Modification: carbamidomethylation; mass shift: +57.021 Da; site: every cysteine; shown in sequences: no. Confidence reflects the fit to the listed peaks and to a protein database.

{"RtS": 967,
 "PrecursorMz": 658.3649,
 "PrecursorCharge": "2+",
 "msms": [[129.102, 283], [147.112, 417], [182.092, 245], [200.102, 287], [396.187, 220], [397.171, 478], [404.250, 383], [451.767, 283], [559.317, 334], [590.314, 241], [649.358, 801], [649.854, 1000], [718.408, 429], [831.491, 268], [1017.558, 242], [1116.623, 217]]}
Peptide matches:
1. QAVDAIKADASVK (confidence 0.99)
Mods: none; Backbone bonds with an ion: 8 of 12; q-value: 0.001; Neutral mass: 1314.715 Da
Identified fragments: 129.10 y1-H2O+, 147.11 y1+, 182.09 b2-H2O+, 200.10 b2+, 396.19 b4-H2O+, 397.17 b4-NH3+, 404.25 y4+, 451.77 y9++, 590.31 y6+, 649.36 p-H2O++, 649.85 p-NH3++, 718.41 y7+, 831.49 y8+, 1017.56 y10+, 1116.62 y11+

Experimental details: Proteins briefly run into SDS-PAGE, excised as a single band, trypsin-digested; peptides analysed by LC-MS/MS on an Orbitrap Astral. Recorded for this sample: material: biological traces on historical clothing; extract: SDS-PAGE single band, trypsin digest. Digestion was done with trypsin. Run on Orbitrap Astral.